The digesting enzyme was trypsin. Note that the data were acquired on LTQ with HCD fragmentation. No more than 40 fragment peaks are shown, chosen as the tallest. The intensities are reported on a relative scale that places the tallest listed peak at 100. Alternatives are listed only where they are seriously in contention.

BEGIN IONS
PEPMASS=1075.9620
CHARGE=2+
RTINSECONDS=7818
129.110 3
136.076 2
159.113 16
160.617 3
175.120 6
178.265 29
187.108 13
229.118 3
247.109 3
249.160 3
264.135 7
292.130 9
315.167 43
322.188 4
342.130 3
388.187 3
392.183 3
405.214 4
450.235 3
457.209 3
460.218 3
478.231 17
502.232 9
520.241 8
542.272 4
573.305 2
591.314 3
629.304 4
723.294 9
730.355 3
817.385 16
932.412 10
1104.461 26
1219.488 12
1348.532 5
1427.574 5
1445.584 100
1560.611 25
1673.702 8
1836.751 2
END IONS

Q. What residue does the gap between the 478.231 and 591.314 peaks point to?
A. A residue mass of 113.084, that of leucine or isoleucine (L/I), matches the observed gap of 113.083.

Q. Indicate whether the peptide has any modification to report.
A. The answer is no.

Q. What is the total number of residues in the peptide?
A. It has 19 residues.

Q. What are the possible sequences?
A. SVQYLDPEDGDDSTSGYFR [99%]

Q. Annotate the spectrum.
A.
1445.584  y13
315.167  b3
1104.461  y10
1560.611  y14
478.231  b4
817.385  y7
159.113  a2
187.108  b2
932.412  y8
723.294  y13(2+)
292.130  int QY
520.241  int QYLD
1673.702  y15
264.135  int QY-CO
175.120  y1
1427.574  y13-H2O
1348.532  y12
405.214  int QYL
542.272  y4
322.188  y2
629.304  y5
450.235  a4
342.130  int DPE
229.118  int LD
591.314  b5
460.218  b4-H2O
392.183  int YLD
730.355  y6
573.305  b5-H2O
1836.751  y16
136.076  Y immonium

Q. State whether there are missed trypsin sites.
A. Missed cleavages: none.

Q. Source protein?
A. Porin (ropAch1, Q2KAI4), residues 317 to 335.

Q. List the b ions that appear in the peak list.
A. b2, b3, b4 and b5.